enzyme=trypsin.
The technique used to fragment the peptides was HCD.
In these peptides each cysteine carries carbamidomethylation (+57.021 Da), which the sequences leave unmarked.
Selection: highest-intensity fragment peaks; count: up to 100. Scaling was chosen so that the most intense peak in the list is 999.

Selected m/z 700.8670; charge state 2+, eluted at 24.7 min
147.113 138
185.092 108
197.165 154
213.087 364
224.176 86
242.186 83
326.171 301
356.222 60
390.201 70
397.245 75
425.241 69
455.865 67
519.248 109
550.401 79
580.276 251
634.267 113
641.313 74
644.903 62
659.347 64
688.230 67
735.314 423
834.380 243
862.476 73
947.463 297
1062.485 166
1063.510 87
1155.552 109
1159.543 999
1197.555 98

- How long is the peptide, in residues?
  It has 12 residues.

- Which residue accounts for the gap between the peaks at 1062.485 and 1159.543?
  A gap of 97.058 fits proline (P), residue mass 97.053.

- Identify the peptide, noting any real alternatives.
  KIPDLVTDENEK
Est. probability: 99%
Lower-ranked matches: none

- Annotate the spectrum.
  147.113 [y1], 390.201 [y3], 519.248 [y4], 634.267 [y5], 735.314 [y6], 834.380 [y7], 947.463 [y8], 1062.485 [y9], 1159.543 [y10], 580.276 [y10++], 242.186 [b2], 224.176 [b2-H2O], 185.092 [internal PD-CO], 213.087 [internal PD], 326.171 [internal IPD], 425.241 [internal PDLV], 641.313 [internal PDLVTD]

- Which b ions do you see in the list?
  b2.